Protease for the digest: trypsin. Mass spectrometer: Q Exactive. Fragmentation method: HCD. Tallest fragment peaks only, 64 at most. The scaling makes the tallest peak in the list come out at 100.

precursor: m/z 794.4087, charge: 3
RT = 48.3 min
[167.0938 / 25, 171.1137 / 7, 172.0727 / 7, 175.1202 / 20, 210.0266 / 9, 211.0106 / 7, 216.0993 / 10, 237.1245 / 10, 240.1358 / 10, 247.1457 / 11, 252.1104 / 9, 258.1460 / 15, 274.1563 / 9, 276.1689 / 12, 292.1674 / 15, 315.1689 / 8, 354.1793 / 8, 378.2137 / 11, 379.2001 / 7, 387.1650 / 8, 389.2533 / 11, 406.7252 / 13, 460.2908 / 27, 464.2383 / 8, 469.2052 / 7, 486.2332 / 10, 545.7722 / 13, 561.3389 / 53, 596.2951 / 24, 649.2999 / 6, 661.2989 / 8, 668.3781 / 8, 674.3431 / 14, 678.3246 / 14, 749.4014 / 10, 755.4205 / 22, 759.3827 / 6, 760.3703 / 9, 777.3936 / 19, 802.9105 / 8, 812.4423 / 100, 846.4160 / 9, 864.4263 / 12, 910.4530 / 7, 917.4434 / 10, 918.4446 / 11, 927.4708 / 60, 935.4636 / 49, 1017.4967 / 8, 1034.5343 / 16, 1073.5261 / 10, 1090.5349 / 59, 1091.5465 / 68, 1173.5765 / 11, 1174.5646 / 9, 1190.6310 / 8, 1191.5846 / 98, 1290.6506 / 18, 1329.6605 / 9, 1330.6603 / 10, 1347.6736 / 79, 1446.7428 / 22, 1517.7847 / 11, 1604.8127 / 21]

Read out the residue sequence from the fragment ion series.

For precursor m/z 794.4087 and charge 3+: neutral mass 2380.204 Da.

With water plus a proton (19.018) as the starting point, the y ladder from the C-terminus reads:
y1 175.1202: +156.1024 = R
y2 276.1689: +101.0487 = T
y3 389.2533: +113.0844 = L/I
y4 460.2908: +71.0375 = A
y5 561.3389: +101.0481 = T
y ion 755.4205: +194.0816 = a gap, perhaps G + H
y ion 812.4423: +57.0218 = G
y ion 927.4708: +115.0285 = D
y ion 1090.5349: +163.0641 = Y
y ion 1191.5846: +101.0497 = T
y ion 1290.6506: +99.0660 = V
y ion 1347.6736: +57.0230 = G
y ion 1446.7428: +99.0692 = V
y ion 1517.7847: +71.0419 = A
y ion 1604.8127: +87.0280 = S
What remains between the final y ion and the whole peptide (MH+)? 776.40 = an unassigned stretch

With a proton (1.007) as the starting point, the b ladder from the N-terminus reads:
b2 292.1674: +291.1601 = a gap, perhaps K + Y
b3 379.2001: +87.0327 = S
b ion 678.3246: +299.1245 = an unassigned stretch
b ion 777.3936: +99.0690 = V
b ion 864.4263: +87.0327 = S
b ion 935.4636: +71.0373 = A
b ion 1034.5343: +99.0707 = V
b ion 1091.5465: +57.0122 = G
b ion 1190.6310: +99.0845 = V

Reading, N- to C-terminus: [291.1601]S[299.1245]VSAVGVTYDG[194.0816]TALTR (unresolved stretches are given as masses). Read L as L or I.

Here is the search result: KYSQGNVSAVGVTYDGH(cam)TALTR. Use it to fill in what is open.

291.1601 Da is KY, whose residues add up to 291.158.
299.1245 Da is QGN, whose residues add up to 299.123.
194.0816 Da is H(cam), whose residues add up to 194.080.
Peptide mass: 2380.177 Da (calculated).

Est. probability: 90%
Assigned peaks: 175.1202 is y1 | 276.1689 is y2 | 389.2533 is y3 | 460.2908 is y4 | 561.3389 is y5 | 755.4205 is y6 | 378.2137 is y6^2+ | 812.4423 is y7 | 406.7252 is y7^2+ | 927.4708 is y8 | 464.2383 is y8^2+ | 1090.5349 is y9 | 545.7722 is y9^2+ | 1191.5846 is y10 | 596.2951 is y10^2+ | 1290.6506 is y11 | 1347.6736 is y12 | 674.3431 is y12^2+ | 1446.7428 is y13 | 1517.7847 is y14 | 1604.8127 is y15 | 802.9105 is y15^2+ | 292.1674 is b2 | 379.2001 is b3 | 678.3246 is b6 | 777.3936 is b7 | 864.4263 is b8 | 935.4636 is b9 | 1034.5343 is b10 | 1091.5465 is b11 | 1190.6310 is b12 | 1174.5646 is y10-NH3 | 1329.6605 is y12-H2O | 274.1563 is b2-H2O | 661.2989 is b6-NH3 | 760.3703 is b7-NH3 | 846.4160 is b8-H2O | 918.4446 is b9-NH3 | 749.4014 is a7 | 171.1137 is int. AV | 172.0727 is int. GN | 216.0993 is int. SQ | 240.1358 is int. VSA-H2O | 252.1104 is int. GH(cam) | 258.1460 is int. VSA | 315.1689 is int. SAVG | 387.1650 is int. SQGN | 1330.6603 is y12-H2O M+1